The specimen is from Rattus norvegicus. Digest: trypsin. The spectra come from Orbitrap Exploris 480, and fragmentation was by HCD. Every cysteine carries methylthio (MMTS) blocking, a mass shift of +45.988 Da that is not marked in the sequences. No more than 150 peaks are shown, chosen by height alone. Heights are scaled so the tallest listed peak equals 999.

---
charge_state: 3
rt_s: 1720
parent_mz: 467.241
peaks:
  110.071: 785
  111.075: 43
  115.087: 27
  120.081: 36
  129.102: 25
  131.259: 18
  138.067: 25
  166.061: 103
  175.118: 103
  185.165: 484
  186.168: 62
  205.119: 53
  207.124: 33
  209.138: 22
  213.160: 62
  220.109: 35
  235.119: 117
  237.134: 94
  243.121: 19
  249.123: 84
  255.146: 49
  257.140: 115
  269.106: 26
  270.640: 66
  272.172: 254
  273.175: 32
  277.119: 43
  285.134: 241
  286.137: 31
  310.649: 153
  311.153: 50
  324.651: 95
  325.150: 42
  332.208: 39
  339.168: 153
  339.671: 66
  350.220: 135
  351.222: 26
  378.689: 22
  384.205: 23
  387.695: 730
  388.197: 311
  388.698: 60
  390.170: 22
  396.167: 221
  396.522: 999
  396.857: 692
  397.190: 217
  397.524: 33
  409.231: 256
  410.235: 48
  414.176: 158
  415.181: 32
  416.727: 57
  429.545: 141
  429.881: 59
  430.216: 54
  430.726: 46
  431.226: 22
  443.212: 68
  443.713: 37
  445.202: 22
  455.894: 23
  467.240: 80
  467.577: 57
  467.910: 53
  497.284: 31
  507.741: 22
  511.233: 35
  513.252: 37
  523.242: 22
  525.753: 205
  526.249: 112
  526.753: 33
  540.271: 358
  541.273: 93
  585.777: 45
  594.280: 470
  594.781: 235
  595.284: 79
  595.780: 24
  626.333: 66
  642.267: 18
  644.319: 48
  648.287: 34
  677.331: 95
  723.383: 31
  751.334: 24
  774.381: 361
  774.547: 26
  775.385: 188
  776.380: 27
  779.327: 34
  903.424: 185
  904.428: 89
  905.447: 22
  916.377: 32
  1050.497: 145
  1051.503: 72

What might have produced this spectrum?
  LVHFEPHMHPR	very strong

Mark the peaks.
y1 = 175.118, y2 = 272.172, y3 = 409.231, y3^2+ = 205.119, y4 = 540.271, y4^2+ = 270.640, y5 = 677.331, y5^2+ = 339.168, y6 = 774.381, y6^2+ = 387.695, y7 = 903.424, y8 = 1050.497, y8^2+ = 525.753, y9^2+ = 594.280, y9^3+ = 396.522, y10^3+ = 429.545, b2 = 213.160, b3 = 350.220, b4 = 497.284, b5 = 626.333, b6 = 723.383, b7^2+ = 430.726, y2-17 = 255.146, y4-17 = 523.242, y7-18^2+ = 443.212, b3-18 = 332.208, a2 = 185.165, prec^3+ = 467.240, internal PH-28 = 207.124, internal VH-28 = 209.138, internal PH = 235.119, internal VH = 237.134, internal FE-28 = 249.123, internal HF-28 = 257.140, internal HM = 269.106, internal FE = 277.119, internal HF = 285.134, internal VHF = 384.205, internal HFE-18 = 396.167, internal HFE = 414.176, internal HFEP = 511.233, immonium H = 110.071, immonium F = 120.081, immonium H M+1 = 111.075, a2 M+1 = 186.168, y2 M+1 = 273.175, internal HF M+1 = 286.137, y5^2+ M+1 = 339.671, b3 M+1 = 351.222, y6^2+ M+1 = 388.197, y6^2+ M+2 = 388.698, y9^3+ M+1 = 396.857, y9^3+ M+2 = 397.190, y9^3+ M+3 = 397.524, y3 M+1 = 410.235, internal HFE M+1 = 415.181, y10^3+ M+1 = 429.881, y10^3+ M+2 = 430.216, b7^2+ M+1 = 431.226, y7-18^2+ M+1 = 443.713, prec^3+ M+1 = 467.577, prec^3+ M+2 = 467.910, y4 M+1 = 541.273, y9^2+ M+1 = 594.781, y9^2+ M+2 = 595.284, y6 M+1 = 775.385, y7 M+1 = 904.428, y8 M+1 = 1051.503